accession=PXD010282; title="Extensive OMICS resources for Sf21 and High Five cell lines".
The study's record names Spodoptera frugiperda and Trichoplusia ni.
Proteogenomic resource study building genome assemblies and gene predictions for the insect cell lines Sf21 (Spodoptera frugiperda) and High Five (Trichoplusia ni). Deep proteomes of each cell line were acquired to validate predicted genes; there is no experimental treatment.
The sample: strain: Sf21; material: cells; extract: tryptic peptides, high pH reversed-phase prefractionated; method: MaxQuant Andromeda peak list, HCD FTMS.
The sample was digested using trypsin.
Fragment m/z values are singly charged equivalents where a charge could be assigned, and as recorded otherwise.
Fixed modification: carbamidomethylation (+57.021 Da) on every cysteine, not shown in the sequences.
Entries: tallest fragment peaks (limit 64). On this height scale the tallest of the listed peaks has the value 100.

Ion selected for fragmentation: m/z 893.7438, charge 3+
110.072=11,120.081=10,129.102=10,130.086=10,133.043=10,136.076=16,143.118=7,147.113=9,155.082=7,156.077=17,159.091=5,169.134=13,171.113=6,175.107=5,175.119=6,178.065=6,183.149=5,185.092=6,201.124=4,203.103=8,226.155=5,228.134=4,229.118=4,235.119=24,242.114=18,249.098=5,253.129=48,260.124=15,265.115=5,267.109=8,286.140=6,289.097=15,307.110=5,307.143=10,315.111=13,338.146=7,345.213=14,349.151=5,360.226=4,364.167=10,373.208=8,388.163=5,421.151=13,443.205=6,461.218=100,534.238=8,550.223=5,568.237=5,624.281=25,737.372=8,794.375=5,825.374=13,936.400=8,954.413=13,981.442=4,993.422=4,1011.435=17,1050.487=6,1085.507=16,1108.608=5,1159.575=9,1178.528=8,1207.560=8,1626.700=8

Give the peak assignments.
| m/z | ion |
|---|---|
| 147.11 | y1 |
| 307.14 | y2 |
| 364.17 | y3 |
| 461.22 | y4 |
| 624.28 | y5 |
| 737.37 | y6 |
| 1085.51 | y9 |
| 267.11 | b2 |
| 338.15 | b3 |
| 568.24 | b5 |
| 825.37 | b8 |
| 954.41 | b9 |
| 1011.44 | b10 |
| 1207.56 | b12 |
| 129.10 | y1-H2O |
| 130.09 | y1-NH3 |
| 443.21 | y4-H2O |
| 249.10 | b2-H2O |
| 550.22 | b5-H2O |
| 936.40 | b9-H2O |
| 993.42 | b10-H2O |
| 1178.53 | b22-NH3²⁺ |
| 143.12 | GL-CO internal |
| 155.08 | GP internal |
| 171.11 | GL internal |
| 228.13 | QV internal |
| 289.10 | CQ internal |
| 315.11 | PGC internal |
| 349.15 | ANY internal |
| 388.16 | VCQ internal |
| 110.07 | imm(H) |
| 133.04 | imm(C(cam)) |
| 136.08 | imm(Y) |

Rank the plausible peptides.
EHATESGLEGPVCQVANYLYPGCK (prob. 99%)